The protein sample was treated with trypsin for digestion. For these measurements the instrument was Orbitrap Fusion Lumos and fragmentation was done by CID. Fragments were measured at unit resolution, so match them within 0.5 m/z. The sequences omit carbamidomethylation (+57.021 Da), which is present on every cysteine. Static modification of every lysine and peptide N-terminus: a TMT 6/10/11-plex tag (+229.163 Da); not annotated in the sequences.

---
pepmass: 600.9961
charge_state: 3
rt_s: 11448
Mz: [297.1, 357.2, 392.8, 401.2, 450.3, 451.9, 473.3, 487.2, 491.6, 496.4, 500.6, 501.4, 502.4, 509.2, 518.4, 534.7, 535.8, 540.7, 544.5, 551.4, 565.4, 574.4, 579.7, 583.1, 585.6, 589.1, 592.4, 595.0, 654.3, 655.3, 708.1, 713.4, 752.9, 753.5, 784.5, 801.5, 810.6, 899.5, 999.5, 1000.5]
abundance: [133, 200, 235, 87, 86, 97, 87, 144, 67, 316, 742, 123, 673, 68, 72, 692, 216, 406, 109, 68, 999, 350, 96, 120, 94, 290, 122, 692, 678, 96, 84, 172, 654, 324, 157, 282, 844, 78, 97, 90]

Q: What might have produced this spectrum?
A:
* GAEILADTFKDY | 99%

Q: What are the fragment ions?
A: 297.1 = y2, 357.2 = b5++, 392.8 = b6++, 401.2 = y4++, 450.3 = b7++, 451.9 = y5++, 487.2 = b3, 491.6 = b8-H2O++, 500.6 = b8++, 509.2 = y6++, 565.4 = b9-H2O++, 574.4 = b9++, 592.4 = y8-H2O++, 595.0 = parent-H2O+++, 654.3 = y3, 655.3 = y3 13C, 713.4 = b5, 752.9 = b10++, 784.5 = b6, 801.5 = y4, 810.6 = b11++, 899.5 = b7, 999.5 = y6-H2O

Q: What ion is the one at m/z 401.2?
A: m/z 401.2 represents y4++, namely the last 4 residues (FKDY), charge 2+.